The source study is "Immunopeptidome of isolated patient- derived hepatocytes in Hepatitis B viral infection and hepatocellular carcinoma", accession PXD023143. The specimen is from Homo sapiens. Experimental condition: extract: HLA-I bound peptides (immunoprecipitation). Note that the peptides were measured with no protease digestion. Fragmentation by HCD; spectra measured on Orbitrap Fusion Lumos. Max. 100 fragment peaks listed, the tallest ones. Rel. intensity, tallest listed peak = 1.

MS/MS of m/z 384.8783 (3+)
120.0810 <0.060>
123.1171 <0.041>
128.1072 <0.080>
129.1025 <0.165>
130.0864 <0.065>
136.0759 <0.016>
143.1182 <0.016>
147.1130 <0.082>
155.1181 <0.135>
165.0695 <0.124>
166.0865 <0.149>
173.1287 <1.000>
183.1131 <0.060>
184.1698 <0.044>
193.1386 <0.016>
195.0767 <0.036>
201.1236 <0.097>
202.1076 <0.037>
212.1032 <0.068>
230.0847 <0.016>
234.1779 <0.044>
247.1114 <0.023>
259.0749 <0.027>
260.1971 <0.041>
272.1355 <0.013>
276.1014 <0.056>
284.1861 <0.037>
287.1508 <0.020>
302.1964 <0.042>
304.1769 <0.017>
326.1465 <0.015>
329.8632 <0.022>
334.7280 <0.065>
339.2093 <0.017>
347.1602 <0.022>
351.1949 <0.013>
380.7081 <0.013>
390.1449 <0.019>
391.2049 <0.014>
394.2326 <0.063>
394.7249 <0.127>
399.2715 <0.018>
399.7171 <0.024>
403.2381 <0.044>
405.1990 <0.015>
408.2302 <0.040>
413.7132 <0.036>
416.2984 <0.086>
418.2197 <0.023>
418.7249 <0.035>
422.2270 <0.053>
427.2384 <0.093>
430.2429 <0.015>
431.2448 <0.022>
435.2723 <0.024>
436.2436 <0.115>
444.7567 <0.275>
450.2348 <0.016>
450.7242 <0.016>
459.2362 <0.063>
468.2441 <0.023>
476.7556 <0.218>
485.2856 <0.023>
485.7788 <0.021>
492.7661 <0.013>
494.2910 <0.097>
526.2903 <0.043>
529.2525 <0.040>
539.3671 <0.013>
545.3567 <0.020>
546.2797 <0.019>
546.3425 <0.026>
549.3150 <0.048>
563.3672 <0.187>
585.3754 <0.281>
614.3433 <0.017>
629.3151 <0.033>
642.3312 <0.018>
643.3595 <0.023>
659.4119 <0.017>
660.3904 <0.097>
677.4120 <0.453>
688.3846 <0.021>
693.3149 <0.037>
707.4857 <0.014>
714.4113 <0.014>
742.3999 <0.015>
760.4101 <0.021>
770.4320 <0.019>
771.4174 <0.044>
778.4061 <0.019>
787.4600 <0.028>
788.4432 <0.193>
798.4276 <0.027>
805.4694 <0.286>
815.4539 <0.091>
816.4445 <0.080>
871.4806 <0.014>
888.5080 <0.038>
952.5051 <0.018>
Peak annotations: immonium F 120.0810, y1-H2O 129.1025, y1-NH3 130.0864, y1 147.1130, a2 173.1287, b2-H2O 183.1131, b2 201.1236, VM(ox) internal 247.1114, y2 260.1971, M(ox)Q internal 276.1014, FR internal 304.1769, y5^2 339.2093, y8^3 351.1949, M(ox)QN internal 390.1449, y6-NH3^2 394.7249, y3-NH3 399.2715, y6^2 403.2381, y3 416.2984, NFR internal 418.2197, y7-CH4SO^2 444.7567, y7-NH3^2 468.2441, y7^2 476.7556, y8-CH4SO^2 494.2910, y8^2 526.2903, y4-H2O 545.3567, QNFR internal 546.2797, y4-NH3 546.3425, y4 563.3672, y5-NH3 660.3904, y5 677.4120, y6-NH3 788.4432, y6 805.4694, y7-CH4SO 888.5080, y7 952.5051
Proposed peptide: TVM(ox)QNFRLK
Confidence: 0.99
Next best: none
PTMs: oxidation on M3
Precursor mass error: +0.8 ppm
Order taken from the database: none